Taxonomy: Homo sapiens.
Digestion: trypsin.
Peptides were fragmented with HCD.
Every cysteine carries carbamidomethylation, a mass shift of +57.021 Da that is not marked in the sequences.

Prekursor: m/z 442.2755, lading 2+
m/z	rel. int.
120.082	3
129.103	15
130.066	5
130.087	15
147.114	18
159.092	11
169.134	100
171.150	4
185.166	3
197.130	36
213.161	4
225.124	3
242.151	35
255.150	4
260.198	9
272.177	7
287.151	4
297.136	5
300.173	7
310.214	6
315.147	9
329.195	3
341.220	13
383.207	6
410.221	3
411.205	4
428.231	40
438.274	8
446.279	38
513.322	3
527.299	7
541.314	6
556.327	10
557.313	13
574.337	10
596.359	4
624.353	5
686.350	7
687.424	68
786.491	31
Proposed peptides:
1. PVIQWLK - 0.99
PTMs: none
Calculated monoisotopic mass: 882.5327 Da
Precursor error: +4.2 ppm
Bonds covered: 6 of 6
Stretches of unproven order: none
Marked peaks: 129.103 [y1-H2O], 130.087 [y1-NH3], 147.114 [y1], 159.092 [Imm-W], 169.134 [a2], 185.166 [VI-CO internal], 197.130 [b2], 213.161 [VI internal], 242.151 [IQ internal], 260.198 [y2], 272.177 [WL-CO internal], 287.151 [QW-CO internal], 300.173 [WL internal], 310.214 [b3], 315.147 [QW internal], 341.220 [VIQ internal], 428.231 [IQW internal], 438.274 [b4], 446.279 [y3], 527.299 [VIQW internal], 541.314 [IQWL internal], 556.327 [y4-H2O], 557.313 [y4-NH3], 574.337 [y4], 596.359 [a5], 624.353 [b5], 687.424 [y5], 786.491 [y6]